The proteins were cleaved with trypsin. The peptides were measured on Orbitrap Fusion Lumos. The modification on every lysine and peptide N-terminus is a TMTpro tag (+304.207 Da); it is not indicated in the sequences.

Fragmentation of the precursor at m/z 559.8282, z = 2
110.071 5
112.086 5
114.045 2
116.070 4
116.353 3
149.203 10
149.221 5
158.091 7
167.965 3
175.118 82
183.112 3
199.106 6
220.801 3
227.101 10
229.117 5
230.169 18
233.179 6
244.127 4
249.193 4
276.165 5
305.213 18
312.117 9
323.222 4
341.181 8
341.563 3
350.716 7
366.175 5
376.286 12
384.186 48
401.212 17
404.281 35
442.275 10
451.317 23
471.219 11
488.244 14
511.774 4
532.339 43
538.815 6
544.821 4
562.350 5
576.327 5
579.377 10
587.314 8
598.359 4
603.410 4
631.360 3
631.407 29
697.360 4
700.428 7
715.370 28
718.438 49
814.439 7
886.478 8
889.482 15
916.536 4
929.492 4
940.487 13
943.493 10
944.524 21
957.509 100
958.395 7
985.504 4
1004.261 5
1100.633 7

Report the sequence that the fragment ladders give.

With m/z 559.8282 and charge 2+, the precursor has a neutral mass of 1117.642 Da.

Beginning at water plus a proton (19.018), read the y ions from the C-terminus:
y1 175.118: +156.100 = R
y3 401.212: +226.094 = a gap that could be E + P
y4 488.244: +87.032 = S
y5 587.314: +99.070 = V
y6 715.370: +128.056 = Q
From the last y ion to the whole peptide (MH+): 403.28 = V with the terminal +304.21

Series: b; read from: N-terminus; start: a proton (1.007):
b1 404.281: +403.274 = V with the terminal +304.21
b2 532.339: +128.058 = Q
b3 631.407: +99.068 = V
b4 718.438: +87.031 = S
Last b ion to whole peptide (MH+, less water): 382.20 = an unread stretch

From these steps alone: VQVS[gap 226.094]R.

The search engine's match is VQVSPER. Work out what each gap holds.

PE accounts for the 226.094 gap (calc. 226.095).
Calculated mass 1117.642 Da; observed 1117.642 Da.

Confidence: confident, 99%
Annotation:
* 175.118 = y1
* 401.212 = y3
* 488.244 = y4
* 587.314 = y5
* 715.370 = y6
* 404.281 = b1
* 532.339 = b2
* 631.407 = b3
* 718.438 = b4
* 158.091 = y1-NH3
* 384.186 = y3-NH3
* 471.219 = y4-NH3
* 697.360 = y6-H2O
* 700.428 = b4-H2O
* 376.286 = a1
* 603.410 = a3
* 199.106 = int PE-CO
* 227.101 = int PE
* 112.086 = imm(R-NH3)
* 305.213 = tag ion